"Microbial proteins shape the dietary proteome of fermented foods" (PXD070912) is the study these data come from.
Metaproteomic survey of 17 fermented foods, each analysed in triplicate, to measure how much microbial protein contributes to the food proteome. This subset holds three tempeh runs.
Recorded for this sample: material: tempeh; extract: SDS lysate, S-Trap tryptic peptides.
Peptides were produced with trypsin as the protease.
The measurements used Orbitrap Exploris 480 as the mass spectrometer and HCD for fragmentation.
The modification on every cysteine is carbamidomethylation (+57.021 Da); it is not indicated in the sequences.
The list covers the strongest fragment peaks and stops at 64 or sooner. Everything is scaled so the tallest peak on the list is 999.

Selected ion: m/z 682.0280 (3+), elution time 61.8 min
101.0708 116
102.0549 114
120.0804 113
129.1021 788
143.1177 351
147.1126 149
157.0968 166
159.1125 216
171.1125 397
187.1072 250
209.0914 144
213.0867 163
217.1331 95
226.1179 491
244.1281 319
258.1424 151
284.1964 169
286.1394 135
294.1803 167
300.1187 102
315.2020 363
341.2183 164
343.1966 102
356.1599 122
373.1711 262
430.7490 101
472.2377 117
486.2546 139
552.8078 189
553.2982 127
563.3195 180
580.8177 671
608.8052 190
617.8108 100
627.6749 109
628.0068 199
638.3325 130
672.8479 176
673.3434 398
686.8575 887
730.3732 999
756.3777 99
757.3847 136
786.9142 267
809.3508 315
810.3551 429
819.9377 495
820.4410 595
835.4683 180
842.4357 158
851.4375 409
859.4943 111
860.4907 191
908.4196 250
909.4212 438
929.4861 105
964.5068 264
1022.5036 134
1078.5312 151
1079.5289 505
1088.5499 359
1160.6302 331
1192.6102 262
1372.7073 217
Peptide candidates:
  VSGVEISPDPVESGKPATFK, 90%
Elemental formula: C91H146N22O31; Theoretical neutral mass: 2043.0524 Da; Mass error: +4.8 ppm; Share of listed intensity explained: 53%; Residues whose order the peaks leave open: V1-S2, P10-V11, S13-K15, P16-T18
Interpreted peaks:
ion	m/z
E immonium	102.0549
F immonium	120.0804
y1-H2O	129.1021
y1	147.1126
int(GV)	157.0968
a2	159.1125
b2	187.1072
int(PD)	213.0867
b3-H2O	226.1179
b3	244.1281
int(GVE)	286.1394
y2	294.1803
int(SPD)	300.1187
a4	315.2020
b4	343.1966
int(SGVE)	373.1711
b5	472.2377
y5	563.3195
y11 2+	580.8177
y12 2+	638.3325
y13 2+	686.8575
y14 2+	730.3732
y15 2+	786.9142
y8	835.4683
y16-H2O 2+	842.4357
y16 2+	851.4375
y18 2+	929.4861
y9	964.5068
y11	1160.6302
y13	1372.7073
Probably co-isolated: AVLGLVSESETEK (2+, m/z 681.36): b2 171.1125, b3 284.1964, b4 341.2183, y7 809.3508, y8 908.4196